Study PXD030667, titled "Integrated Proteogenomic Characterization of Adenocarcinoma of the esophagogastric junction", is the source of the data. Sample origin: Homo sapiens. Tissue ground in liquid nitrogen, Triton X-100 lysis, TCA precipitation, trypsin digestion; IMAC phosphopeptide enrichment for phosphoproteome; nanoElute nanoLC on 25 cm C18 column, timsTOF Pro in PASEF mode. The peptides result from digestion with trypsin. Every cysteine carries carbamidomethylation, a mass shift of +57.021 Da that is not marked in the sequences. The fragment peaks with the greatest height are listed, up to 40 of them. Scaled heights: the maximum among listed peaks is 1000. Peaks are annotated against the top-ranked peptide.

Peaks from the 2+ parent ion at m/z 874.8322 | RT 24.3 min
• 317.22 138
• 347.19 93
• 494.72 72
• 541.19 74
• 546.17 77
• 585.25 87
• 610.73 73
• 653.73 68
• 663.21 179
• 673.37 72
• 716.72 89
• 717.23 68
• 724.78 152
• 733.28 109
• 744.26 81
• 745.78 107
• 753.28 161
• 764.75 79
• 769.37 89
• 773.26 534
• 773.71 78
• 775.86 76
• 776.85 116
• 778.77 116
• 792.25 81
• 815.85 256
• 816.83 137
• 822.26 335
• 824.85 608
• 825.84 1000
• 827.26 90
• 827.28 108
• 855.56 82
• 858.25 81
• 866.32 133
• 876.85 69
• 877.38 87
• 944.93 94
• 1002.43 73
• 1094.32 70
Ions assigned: y3 317.22, b5 663.21, b11^2 716.72, y12-18^2 744.26, y12^2 753.28, precursor-98^2 825.84, precursor-17^2 866.32
Interpretation: KDHS(+79.97)DS(+79.97)DDQMLVAK 60%
Neutral mass: 1747.650 Da